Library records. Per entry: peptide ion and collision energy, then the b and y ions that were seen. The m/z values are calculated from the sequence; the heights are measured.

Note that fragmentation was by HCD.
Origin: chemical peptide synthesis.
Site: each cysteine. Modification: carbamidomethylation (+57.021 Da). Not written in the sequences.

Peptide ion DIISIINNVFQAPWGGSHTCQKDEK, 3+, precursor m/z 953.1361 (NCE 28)
229.118 <100>[b2] 342.202 <46>[b3] 429.234 <29>[b4]
765.344 <42>[y13(2+)] 800.862 <28>[y14(2+)] 938.426 <60>[y16(2+)]
1044.981 <37>[y18(2+)] 1045.473 <44>[y8] 1102.003 <77>[y19(2+)]
1158.545 <86>[y20(2+)] 1215.087 <36>[y21(2+)] 1258.603 <60>[y22(2+)]
1315.145 <23>[y23(2+)] 1529.680 <67>[y13]

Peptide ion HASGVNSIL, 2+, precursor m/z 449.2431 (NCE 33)
132.102 <30>[y1] 209.103 <39>[b2] 226.616 <2>[b5(2+)]
245.186 <8>[y2] 283.638 <6>[b6(2+)] 296.135 <11>[b3]
327.154 <17>[b7(2+)] 353.157 <32>[b4] 452.225 <86>[b5]
566.268 <85>[b6] 653.300 <100>[b7] 766.384 <3>[b8]

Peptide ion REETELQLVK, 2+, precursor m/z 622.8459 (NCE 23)
147.113 <63>[y1] 246.181 <32>[y2] 359.265 <16>[y3]
379.688 <12>[b6(2+)] 443.717 <46>[b7(2+)] 500.259 <49>[b8(2+)]
549.793 <19>[b9(2+)] 645.284 <21>[b5] 758.368 <14>[b6]
886.427 <82>[b7] 999.511 <100>[b8] 1098.579 <95>[b9]

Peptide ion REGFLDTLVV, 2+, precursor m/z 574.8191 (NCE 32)
118.086 <6>[y1] 217.155 <20>[y2] 286.151 <1>[b2]
302.166 <1>[b5(2+)] 343.172 <1>[b3] 359.680 <2>[b6(2+)]
410.203 <10>[b7(2+)] 466.745 <1>[b8(2+)] 490.241 <5>[b4]
603.325 <8>[b5] 718.352 <24>[b6] 819.400 <70>[b7]
932.484 <100>[b8] 1031.552 <10>[b9]

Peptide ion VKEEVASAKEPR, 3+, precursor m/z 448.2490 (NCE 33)
175.119 <12>[y1] 228.171 <7>[b2] 265.158 <9>[y4(2+)]
272.172 <100>[y2] 300.677 <7>[y5(2+)] 344.193 <14>[y6(2+)]
357.213 <6>[b3] 379.711 <18>[y7(2+)] 401.214 <18>[y3]
429.246 <23>[y8(2+)] 486.256 <7>[b4] 493.767 <21>[y9(2+)]
529.309 <27>[y4] 558.288 <89>[y10(2+)] 585.324 <4>[b5]
600.346 <23>[y5] 622.336 <60>[y11(2+)] 687.378 <50>[y6]
758.416 <51>[y7] 857.484 <18>[y8] 986.527 <9>[y9]